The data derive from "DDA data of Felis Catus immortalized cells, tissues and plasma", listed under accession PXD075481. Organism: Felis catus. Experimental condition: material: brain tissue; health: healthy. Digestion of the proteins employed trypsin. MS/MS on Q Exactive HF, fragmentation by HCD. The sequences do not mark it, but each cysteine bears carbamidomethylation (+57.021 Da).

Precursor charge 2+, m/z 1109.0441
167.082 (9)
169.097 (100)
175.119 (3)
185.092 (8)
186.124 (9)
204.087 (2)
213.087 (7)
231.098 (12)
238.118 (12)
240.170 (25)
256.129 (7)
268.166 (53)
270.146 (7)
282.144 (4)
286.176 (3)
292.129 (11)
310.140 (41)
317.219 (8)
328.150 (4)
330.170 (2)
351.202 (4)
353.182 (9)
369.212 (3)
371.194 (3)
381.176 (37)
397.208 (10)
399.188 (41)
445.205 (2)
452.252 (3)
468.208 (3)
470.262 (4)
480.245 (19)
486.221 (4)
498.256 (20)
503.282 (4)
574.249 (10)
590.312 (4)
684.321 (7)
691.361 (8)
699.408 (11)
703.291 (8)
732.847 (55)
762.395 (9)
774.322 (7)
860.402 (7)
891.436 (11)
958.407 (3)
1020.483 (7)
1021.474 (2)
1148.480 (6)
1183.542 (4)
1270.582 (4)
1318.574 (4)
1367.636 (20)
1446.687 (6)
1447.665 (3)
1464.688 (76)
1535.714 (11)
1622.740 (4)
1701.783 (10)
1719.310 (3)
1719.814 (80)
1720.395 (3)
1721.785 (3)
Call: ETPAVPSAPPSYEEATSGEGLK
Estimated confidence: confident, 99%
Modifications: none
Formula: C96H149N23O37
Error: +11.3 ppm
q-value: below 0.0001
Precursor neutral mass: 2216.074 Da
Order not shown by the fragments: E1-T2, G18-E19, G20-K22
Annotated peaks: 169.10 -> internal PA | 1719.81 -> y17+ | 1464.69 -> y14+ | 732.85 -> y14++ | 268.17 -> internal PAV | 399.19 -> b4+ | 310.14 -> b3-H2O+ | 381.18 -> b4-H2O+ | 1367.64 -> y13+ | 498.26 -> b5+ | 480.25 -> b5-H2O+ | 238.12 -> internal PSA-H2O | 231.10 -> b2+ | 891.44 -> y9+ | 1535.71 -> y15+ | 1701.78 -> y17-H2O+ | 574.25 -> internal PPSYE | 353.18 -> internal PSAP | 167.08 -> internal PS-H2O | 762.40 -> y8+ | 703.29 -> internal PPSYEE | 185.09 -> internal PS | 691.36 -> y7+ | 317.22 -> y3+ | 256.13 -> internal PSA | 684.32 -> y13++ | 213.09 -> b2-H2O+ | 270.15 -> internal TPA | 1020.48 -> y10+ | 860.40 -> y17++ | 1446.69 -> y14-H2O+ | 590.31 -> y6+ | 282.14 -> internal PPS | 328.15 -> b3+ | 470.26 -> a5+ | 1622.74 -> y16+ | 1270.58 -> y12+ | 1183.54 -> y11+ | 503.28 -> y5+ | 369.21 -> internal TPAV | 1447.67 -> y14-NH3+ | 452.25 -> internal PAVPS | 371.19 -> a4+ | 445.21 -> internal PPSY